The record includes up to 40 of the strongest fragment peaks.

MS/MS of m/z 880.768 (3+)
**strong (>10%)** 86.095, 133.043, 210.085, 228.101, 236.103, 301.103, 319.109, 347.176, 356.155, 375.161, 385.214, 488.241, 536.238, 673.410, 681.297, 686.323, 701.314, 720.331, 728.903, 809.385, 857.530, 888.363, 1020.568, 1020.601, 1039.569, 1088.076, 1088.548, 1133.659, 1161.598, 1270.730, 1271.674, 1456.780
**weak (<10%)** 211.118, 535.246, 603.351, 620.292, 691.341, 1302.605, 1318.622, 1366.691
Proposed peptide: ASC(cam)FPSSFSNVWHLYALASVLQR
Confidence in the match: strong
Close rivals: none close
Modified residues: carbamidomethylation on C3; Formula: C121H178N32O33S; Cleavages seen: 8 of 22; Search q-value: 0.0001; Protein: Vertnin (VRTN, Q9H8Y1); Protein positions: 163-185; Protein's organism: Homo sapiens; Residues the ladder does not order: A1-C3, P5-V11, A16-L17, A18-R23
Peak annotations: [(673.410, "y6"), (857.530, "y8"), (1020.568, "y9"), (1133.659, "y10"), (1270.730, "y11"), (1456.780, "y12"), (728.903, "y12^2"), (1088.076, "y19^2"), (1161.598, "y20^2"), (319.109, "b3"), (301.103, "b3-H2O"), (86.095, "imm. L/I"), (133.043, "imm. C(cam)")]

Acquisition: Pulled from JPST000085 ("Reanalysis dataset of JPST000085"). The sample material stems from Homo sapiens. Deep single-shot proteome profiling of a human induced pluripotent stem cell line using a two-meter monolithic silica C18 capillary column without prefractionation. There are no experimental groups; runs appear to be repeated analyses of three samples. The sample: strain: 585A1 induced pluripotent stem cell line; material: cells. Digested with trypsin. Instrument: TripleTOF 5600.